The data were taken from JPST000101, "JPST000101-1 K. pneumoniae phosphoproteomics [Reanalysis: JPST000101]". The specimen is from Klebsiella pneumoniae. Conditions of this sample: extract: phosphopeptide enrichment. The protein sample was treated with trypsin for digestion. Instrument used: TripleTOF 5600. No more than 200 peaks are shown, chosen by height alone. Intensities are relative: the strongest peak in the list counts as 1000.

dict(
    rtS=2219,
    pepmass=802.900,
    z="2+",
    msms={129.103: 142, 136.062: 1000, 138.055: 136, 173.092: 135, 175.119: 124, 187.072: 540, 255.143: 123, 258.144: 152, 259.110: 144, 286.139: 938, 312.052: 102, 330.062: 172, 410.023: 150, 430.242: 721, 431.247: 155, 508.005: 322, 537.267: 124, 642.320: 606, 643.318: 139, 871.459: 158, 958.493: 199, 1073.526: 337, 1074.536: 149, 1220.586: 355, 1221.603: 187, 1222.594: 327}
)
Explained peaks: 175.119 = y1 +R, 430.242 = y4 +GTP, 642.320 = y6 +PD, 871.459 = y8 +TK, 958.493 = y9 +S, 1073.526 = y10 +D, 537.267 = y10 2+, 1220.586 = y11 +F, 187.072 = b2 +GE, 286.139 = b3 +V, 255.143 = y2-NH3, 258.144 = a3, 431.247 = y4 iso1, 643.318 = y6 iso1, 1074.536 = y10 iso1
Top candidate: GEVVFDSTKPDGTPR - almost certain
Modifications: none; Monoisotopic mass: 1603.7842 Da; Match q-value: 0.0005; Measured neutral mass: 1603.785 Da